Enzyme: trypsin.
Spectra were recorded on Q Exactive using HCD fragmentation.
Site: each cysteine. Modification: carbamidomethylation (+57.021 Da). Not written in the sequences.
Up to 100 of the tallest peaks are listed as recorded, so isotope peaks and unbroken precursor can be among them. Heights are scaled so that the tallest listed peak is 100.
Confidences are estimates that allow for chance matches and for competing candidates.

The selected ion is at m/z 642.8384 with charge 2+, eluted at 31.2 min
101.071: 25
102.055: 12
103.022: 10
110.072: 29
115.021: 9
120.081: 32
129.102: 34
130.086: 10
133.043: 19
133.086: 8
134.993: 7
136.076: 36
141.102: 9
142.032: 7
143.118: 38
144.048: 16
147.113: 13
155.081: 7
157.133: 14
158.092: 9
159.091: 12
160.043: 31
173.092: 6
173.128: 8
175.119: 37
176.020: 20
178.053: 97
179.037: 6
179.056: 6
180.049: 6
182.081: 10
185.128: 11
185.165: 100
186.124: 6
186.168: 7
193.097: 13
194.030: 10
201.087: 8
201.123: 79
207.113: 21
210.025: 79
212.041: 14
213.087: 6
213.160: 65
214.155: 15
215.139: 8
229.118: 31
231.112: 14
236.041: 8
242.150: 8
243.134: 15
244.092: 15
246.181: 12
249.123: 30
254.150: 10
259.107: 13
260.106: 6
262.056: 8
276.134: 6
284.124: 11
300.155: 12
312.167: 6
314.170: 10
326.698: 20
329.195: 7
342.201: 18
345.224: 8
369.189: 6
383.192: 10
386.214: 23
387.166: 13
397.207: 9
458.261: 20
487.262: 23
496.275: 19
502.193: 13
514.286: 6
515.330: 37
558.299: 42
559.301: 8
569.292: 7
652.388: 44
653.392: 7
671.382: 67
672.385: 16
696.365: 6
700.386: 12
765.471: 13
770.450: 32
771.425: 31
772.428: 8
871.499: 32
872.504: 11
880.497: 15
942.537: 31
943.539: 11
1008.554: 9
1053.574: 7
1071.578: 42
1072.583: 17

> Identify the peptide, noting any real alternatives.
EFQDIHGLVAR (99%)

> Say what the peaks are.
101.071 = Q immonium, 102.055 = a1, 110.072 = H immonium, 120.081 = F immonium, 158.092 = y1-NH3, 175.119 = y1, 249.123 = a2, 259.107 = b2-H2O, 326.698 = y6²⁺, 345.224 = y3, 387.166 = b3-H2O, 502.193 = b4-H2O, 515.330 = y5, 652.388 = y6, 653.392 = y6 13C, 765.471 = y7, 880.497 = y8, 1008.554 = y9
Likely interfering peptide: VLEATVIATGPGR/2 at m/z 642.37, with 213.160 = b2, 329.195 = y3, 342.201 = b3, 386.214 = y4, 487.262 = y5, 514.286 = b5, 558.299 = y6, 671.382 = y7, 770.450 = y8, 871.499 = y9, 942.537 = y10, 1071.578 = y11